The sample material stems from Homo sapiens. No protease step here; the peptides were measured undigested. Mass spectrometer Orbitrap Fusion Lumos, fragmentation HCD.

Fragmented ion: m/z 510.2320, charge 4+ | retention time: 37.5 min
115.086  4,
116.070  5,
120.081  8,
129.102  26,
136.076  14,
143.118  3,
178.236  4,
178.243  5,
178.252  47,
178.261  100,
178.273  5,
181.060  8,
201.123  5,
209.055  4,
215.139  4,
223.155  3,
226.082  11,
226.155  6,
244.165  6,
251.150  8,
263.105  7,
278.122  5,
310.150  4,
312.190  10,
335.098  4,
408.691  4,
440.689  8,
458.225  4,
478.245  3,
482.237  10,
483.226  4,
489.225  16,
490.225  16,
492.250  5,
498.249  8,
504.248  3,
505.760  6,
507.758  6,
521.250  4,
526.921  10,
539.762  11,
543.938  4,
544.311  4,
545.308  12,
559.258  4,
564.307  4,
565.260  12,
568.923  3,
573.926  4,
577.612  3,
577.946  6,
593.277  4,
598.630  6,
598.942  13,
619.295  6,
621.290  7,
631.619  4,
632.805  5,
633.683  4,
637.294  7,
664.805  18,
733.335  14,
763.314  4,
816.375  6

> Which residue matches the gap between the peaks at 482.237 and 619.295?
The spacing of 137.058 matches histidine (H), whose residue mass is 137.059.

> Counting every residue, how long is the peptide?
The peptide is 17 residues long.

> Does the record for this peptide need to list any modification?
Yes; oxidation on M11.

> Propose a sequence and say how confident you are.
* ENTDLHSYVVM[Oxidation]NHGRSY [99%]

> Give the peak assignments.
- Imm-Y, 136.076
- b2-H2O, 226.082
- y5++, 310.150
- y7-CH4SO++, 408.691
- y7++, 440.689
- y8-CH4SO++, 458.225
- y4, 482.237
- y12+++, 489.225
- y8++, 490.225
- y9-CH4SO++, 507.758
- y13+++, 526.921
- y9++, 539.762
- y14+++, 565.260
- y15+++, 598.942
- y5, 619.295
- y10++, 621.290
- y11-CH4SO++, 632.805
- y11++, 664.805
- y6, 733.335
- y7-CH4SO, 816.375

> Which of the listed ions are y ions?
y4, y5, y6, y7, y8, y9, y10, y11, y12, y13, y14 and y15.

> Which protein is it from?
Nidogen-1 (NID1, P14543), residues 454 to 470.

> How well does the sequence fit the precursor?
The m/z calculates to 510.2325, so the error is -1.1 ppm.

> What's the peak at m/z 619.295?
The peak at m/z 619.295 is y5: the last 5 residues (HGRSY), charge 1+.